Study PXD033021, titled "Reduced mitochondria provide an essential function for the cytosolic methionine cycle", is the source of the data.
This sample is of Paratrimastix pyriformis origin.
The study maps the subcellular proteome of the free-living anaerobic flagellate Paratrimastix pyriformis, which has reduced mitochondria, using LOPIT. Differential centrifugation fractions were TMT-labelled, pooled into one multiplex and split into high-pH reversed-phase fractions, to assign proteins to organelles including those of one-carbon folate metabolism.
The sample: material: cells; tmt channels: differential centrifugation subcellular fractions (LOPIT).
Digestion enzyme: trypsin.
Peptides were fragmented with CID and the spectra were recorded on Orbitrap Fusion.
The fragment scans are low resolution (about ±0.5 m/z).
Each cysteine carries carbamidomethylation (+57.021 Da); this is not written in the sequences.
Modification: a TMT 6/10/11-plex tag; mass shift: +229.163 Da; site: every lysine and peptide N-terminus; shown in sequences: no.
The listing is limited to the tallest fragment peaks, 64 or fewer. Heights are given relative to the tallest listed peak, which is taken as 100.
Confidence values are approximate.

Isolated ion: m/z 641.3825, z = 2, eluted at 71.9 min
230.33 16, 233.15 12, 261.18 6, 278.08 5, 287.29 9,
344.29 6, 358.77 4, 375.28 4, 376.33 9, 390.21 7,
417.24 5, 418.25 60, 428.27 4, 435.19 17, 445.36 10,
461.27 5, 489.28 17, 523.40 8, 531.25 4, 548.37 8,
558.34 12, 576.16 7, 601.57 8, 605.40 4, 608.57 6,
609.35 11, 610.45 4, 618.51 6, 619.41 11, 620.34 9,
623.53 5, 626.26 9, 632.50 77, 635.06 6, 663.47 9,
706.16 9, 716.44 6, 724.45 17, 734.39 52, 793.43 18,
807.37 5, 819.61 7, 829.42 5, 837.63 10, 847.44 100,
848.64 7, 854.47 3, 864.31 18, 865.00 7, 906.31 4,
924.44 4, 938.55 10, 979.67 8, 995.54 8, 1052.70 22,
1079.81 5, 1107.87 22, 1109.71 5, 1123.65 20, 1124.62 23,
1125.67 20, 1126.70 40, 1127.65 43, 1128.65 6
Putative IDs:
- NTISNFK [0.95]
PTMs: only the fixed ones | Molecular formula: C52[13C]8H98N12[15N]2O16 | Precursor error: +0.8 ppm | Bonds covered: 5 of 6 | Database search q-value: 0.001 | Protein's organism: Paratrimastix pyriformis | Measured neutral mass: 1280.750 Da
Assignments: parent-H2O(2+) 632.50, y_4 724.45, b_3 558.34, y_3-H2O 619.41, b_2 445.36, y_6 938.55, y_5 837.63, y_1 376.33, y_2 523.40, y_5-H2O 819.61, b_1 344.29, a_2 417.24, b_2-NH3 428.27